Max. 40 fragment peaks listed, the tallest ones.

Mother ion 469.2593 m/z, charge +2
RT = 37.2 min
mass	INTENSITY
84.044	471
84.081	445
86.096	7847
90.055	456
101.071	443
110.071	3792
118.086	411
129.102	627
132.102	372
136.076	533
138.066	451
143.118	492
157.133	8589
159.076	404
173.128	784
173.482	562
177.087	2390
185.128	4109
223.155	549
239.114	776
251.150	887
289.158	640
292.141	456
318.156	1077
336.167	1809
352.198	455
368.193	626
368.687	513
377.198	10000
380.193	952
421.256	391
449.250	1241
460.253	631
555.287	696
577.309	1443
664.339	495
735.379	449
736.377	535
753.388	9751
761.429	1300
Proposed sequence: ALPTHLQSA, 98%
Mods: none | Formula: C41H68N12O13 | Share of listed intensity explained: 89% | Bond coverage: 4 of 8 | Source protein: Nuclear receptor coactivator 6 (NCOA6, Q14686) | Residues: 1615-1623 | Organism: Homo sapiens | Precursor neutral mass: 936.504 Da | Stretches of unproven order: A1-L2, P3-T4, H5-Q7
Fragment matches: 377.198: y7(2+); 753.388: y7; 157.133: a2; 86.096: immonium L/I; 185.128: b2; 110.071: immonium H; 177.087: y2; 336.167: internal PTH; 577.309: internal PTHLQ; 761.429: b7; 449.250: internal LPTH; 318.156: internal PTH-H2O; 251.150: internal HL; 239.114: internal TH; 555.287: y5; 460.253: p-H2O(2+); 368.193: y7-H2O(2+); 223.155: internal HL-CO; 368.687: y7-NH3(2+); 664.339: internal PTHLQS; 84.044: immonium Q-NH3; 90.055: y1; 352.198: internal THL; 735.379: y7-H2O; 101.071: immonium Q; 159.076: y2-H2O

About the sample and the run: This sample is of Homo sapiens origin. The sample: run type: fraction series; strain: SK-N-MC expressing HLA-A*02:01; material: cells; health: Ewing sarcoma; treatment: interferon gamma; dose: 100 IU/mL; time: 24 h; extract: HLA class I peptides (bb7.2 immunoprecipitation); fraction: 3. Which protease was used? None; the peptides were measured undigested. MS2 spectra: HCD, acquired on Orbitrap Fusion.